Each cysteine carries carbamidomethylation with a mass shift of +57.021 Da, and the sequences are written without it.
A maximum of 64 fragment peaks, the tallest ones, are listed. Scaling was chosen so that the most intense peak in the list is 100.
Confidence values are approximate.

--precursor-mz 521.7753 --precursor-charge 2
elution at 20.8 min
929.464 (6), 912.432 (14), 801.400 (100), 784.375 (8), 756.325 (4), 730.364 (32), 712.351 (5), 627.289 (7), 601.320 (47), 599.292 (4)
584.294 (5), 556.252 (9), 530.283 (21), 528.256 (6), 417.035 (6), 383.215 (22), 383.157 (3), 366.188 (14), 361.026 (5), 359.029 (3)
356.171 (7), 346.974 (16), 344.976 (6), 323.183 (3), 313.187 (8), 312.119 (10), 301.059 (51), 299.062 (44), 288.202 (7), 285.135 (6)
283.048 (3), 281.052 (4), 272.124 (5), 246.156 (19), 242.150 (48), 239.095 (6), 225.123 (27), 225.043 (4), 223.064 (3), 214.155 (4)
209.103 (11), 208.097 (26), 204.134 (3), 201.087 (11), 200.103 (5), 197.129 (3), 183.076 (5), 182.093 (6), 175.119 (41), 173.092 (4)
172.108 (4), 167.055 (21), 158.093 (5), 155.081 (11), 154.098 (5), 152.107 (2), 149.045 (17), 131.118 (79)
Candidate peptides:
1. LQAEAFHAR: 0.99
Calculated mass: 1041.5356 Da | Intensity explained: 56% | Cleavages seen: 8 of 8 | Protein match: Apolipoprotein E (APOE, F6VBP9) | Species: Equus caballus | Observed mass: 1041.536 Da
Ion assignments:
- y7, 801.400
- b2, 242.150
- y5, 601.320
- y1, 175.119
- y6, 730.364
- b2-NH3, 225.123
- y3, 383.215
- y4, 530.283
- y2, 246.156
- y8-NH3, 912.432
- y3-NH3, 366.188
- internal HA, 209.103
- internal AE, 201.087
- b3, 313.187
- y7-NH3, 784.375
- internal AFH, 356.171
- internal FH, 285.135
- y8, 929.464
- internal AE-H2O, 183.076
- internal QA, 200.103
- internal AEA, 272.124
- y5-NH3, 584.294
- y6-H2O, 712.351
- y1-NH3, 158.093
- internal AE-CO, 173.092
- a2, 214.155
- internal QA-CO, 172.108

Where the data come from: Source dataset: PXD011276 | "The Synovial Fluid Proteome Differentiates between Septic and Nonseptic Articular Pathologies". Sample: Equus caballus. Sample conditions: material: synovial fluid; health: osteoarthritis; extract: ProteoMiner low-abundance protein enrichment, on-bead tryptic digest. Protein digestion was performed with trypsin. For these measurements the instrument was Q Exactive.